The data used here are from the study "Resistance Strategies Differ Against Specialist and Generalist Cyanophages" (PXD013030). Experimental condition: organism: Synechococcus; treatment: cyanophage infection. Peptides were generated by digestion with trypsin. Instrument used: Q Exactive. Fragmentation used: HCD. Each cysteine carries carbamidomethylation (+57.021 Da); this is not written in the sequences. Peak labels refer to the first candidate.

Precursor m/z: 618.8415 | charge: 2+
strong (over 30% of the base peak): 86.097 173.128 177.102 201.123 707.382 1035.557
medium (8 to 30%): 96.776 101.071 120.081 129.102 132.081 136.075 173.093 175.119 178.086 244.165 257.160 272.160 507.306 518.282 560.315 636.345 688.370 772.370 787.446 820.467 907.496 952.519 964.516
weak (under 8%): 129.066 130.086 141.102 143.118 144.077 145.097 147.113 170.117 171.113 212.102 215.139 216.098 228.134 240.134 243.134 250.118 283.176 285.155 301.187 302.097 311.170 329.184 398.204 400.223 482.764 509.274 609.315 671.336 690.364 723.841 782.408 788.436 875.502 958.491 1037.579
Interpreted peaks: none made
Assignment: not identified
Neutral mass: 1235.668 Da